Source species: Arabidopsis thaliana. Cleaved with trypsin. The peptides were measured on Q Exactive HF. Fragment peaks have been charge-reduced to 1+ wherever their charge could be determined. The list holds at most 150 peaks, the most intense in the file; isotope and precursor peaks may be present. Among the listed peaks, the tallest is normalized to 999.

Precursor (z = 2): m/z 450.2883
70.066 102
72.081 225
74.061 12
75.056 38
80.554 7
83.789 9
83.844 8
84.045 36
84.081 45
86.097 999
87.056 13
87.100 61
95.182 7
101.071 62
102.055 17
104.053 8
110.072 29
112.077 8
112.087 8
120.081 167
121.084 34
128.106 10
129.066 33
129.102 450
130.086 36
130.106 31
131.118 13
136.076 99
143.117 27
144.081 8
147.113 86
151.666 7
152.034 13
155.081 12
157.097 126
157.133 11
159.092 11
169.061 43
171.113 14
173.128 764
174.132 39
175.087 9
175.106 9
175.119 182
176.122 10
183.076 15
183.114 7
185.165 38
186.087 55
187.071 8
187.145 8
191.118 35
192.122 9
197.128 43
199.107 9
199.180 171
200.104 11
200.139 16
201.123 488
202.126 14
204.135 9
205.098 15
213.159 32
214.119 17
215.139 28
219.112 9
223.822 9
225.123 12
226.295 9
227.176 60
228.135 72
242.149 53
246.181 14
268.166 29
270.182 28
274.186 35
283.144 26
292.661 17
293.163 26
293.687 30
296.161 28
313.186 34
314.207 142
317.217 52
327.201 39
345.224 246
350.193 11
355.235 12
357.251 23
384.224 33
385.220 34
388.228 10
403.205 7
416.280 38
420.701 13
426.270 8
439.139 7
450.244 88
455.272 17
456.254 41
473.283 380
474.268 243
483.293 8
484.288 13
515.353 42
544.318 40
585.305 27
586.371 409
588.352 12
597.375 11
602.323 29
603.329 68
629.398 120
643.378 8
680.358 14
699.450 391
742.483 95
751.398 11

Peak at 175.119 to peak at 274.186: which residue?
Gap: 99.067 | Match: valine (V) | Residue mass: 99.068

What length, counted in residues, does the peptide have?
8 amino acid residues.

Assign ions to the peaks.
y1 (175.119), y2 (274.186), y3 (345.224), y4 (473.283), y5 (586.371), y5++ (293.687), y6 (699.450), b2 (201.123), b3 (314.207), y4-H2O (455.272), y4-NH3 (456.254), b2-H2O (183.114), a2 (173.128), internal AV-CO (143.117), internal AV (171.113), internal LL-CO (199.180), internal QA (200.104), internal LL (227.176), internal IQ (242.149), internal IQA (313.186), internal LIQ (355.235), internal LIQA (426.270), imm(V) (72.081), imm(Q-NH3) (84.045), imm(L/I) (86.097), imm(Q) (101.071), imm(R-NH3) (112.087), imm(L/I) M+1 (87.100), a2 M+1 (174.132), y1 M+1 (176.122), b2 M+1 (202.126)

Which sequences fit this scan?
{"SLLIQAVR": "very high"}

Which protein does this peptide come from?
Hydroxyproline-rich glycoprotein family protein (At3g26910, Q9LW19), residues 197 to 204 (other genes whose proteins hold it: 4).

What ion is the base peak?
m/z 86.097 corresponds to imm(L/I), i.e. the immonium ion of leucine or isoleucine.

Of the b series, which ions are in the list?
b2 and b3.

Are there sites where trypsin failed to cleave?
None present.